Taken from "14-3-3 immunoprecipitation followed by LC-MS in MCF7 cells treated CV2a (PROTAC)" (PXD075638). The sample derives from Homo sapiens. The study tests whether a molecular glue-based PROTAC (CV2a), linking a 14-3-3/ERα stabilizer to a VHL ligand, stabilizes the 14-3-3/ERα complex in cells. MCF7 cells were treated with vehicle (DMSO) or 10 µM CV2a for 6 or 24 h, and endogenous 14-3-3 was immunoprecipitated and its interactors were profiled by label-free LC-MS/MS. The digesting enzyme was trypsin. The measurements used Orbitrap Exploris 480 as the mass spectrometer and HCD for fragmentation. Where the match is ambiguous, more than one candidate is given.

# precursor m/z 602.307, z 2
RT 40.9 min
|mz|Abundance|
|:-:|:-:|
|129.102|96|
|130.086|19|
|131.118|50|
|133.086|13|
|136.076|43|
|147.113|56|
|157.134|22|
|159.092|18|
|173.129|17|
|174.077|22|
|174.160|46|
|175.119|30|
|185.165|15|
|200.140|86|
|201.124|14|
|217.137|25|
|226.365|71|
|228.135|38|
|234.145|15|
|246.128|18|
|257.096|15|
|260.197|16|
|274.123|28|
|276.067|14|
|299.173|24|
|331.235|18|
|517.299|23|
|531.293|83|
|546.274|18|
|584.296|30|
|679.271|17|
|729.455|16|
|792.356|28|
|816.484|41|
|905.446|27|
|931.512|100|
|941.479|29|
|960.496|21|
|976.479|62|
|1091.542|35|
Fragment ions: y1 (147.113), y5 (679.271), y6 (792.356), y7 (905.446), y8 (976.479), b2 (228.135), b3 (299.173), y1-H2O (129.102), y1-NH3 (130.086), a2 (200.140)
Possible peptides:
#1 NIALLDEQC[+57.0215]K (99%)
Calculated monoisotopic mass: 1202.5965 Da | Backbone bonds with an ion: 5 of 9 | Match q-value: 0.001 | Source protein: FYVE, RhoGEF and PH domain-containing protein 6 (FGD6, Q6ZV73) | Measured neutral mass: 1202.599 Da